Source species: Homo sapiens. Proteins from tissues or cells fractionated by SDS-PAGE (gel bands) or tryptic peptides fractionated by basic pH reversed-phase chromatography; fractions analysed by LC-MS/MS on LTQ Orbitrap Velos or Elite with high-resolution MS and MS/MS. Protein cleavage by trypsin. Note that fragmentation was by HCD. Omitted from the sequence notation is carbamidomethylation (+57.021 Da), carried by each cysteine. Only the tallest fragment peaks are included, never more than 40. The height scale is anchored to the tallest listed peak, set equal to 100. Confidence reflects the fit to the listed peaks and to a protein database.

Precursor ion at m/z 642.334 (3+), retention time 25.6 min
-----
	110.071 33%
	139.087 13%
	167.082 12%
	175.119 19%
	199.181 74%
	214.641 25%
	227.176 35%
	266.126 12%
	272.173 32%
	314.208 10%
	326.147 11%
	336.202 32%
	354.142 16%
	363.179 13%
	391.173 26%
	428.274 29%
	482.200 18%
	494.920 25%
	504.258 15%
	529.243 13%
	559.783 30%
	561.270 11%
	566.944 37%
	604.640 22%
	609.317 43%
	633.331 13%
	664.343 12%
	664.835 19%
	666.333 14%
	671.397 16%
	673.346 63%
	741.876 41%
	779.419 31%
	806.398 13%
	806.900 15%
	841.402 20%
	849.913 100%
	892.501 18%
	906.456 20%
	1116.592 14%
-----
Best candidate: LLSEHQVTSSGDKDRPR
How sure: 99%
Mods: none; Monoisotopic mass: 1923.9763 Da; Explained intensity: 77%; Protein: Tyrosine-protein kinase ABL2 (ABL2, P42684); Position in protein: 960-976
Matched peaks:
  110.071 Imm-H
  175.119 y1
  199.181 a2
  214.641 y3^2+
  227.176 b2
  266.126 HQ internal
  272.173 y2
  314.208 b3
  336.202 y5^2+
  354.142 SEH internal
  428.274 y3
  482.200 SEHQ internal
  559.783 y10^2+
  566.944 y15^3+
  604.640 y16^3+
  609.317 y11^2+
  664.343 y12-H2O^2+
  664.835 y12-NH3^2+
  671.397 y5
  673.346 y12^2+
  741.876 y13^2+
  806.398 y14^2+
  806.900 y14^2+ isotope
  841.402 y15-NH3^2+
  849.913 y15^2+
  906.456 y16^2+